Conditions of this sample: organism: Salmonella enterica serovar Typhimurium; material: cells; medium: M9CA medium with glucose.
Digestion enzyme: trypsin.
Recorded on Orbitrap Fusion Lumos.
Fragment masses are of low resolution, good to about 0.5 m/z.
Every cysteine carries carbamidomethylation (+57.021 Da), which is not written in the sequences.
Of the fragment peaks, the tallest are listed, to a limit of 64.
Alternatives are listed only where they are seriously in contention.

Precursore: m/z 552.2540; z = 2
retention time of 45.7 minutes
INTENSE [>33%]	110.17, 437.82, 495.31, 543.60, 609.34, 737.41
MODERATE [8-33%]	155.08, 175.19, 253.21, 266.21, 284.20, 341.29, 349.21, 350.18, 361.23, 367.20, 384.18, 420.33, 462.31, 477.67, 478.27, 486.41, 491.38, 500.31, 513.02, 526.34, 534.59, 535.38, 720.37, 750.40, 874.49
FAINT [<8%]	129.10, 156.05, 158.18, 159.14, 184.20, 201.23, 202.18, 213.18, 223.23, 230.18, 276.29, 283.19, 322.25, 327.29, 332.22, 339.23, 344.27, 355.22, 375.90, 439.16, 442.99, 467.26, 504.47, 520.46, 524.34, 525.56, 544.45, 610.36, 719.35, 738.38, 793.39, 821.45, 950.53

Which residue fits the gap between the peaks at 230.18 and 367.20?
The interval measures 137.02 and matches histidine (H), residue mass 137.06.

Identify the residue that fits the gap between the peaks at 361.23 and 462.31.
Observed 101.08, residue mass 101.05, matched to threonine (T).

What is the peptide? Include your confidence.
NDHQFTWR, very strong

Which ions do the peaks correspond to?
Imm-H 110.17
y1-17 158.18
y1 175.19
b2-17 213.18
b2 230.18
a3 339.23
y2-17 344.27
b3-18 349.21
y2 361.23
b3 367.20
y6(2+) 437.82
y3 462.31
a4 467.26
b4-17 478.27
y7-18(2+) 486.41
b4 or y7(2+) 495.31
precursor-18(2+) 543.60
y4 609.34
y4 iso1 610.36
y5-18 719.35
y5-17 720.37
y5 737.41
y5 iso1 738.38
y6 874.49

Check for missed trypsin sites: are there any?
The peptide contains none.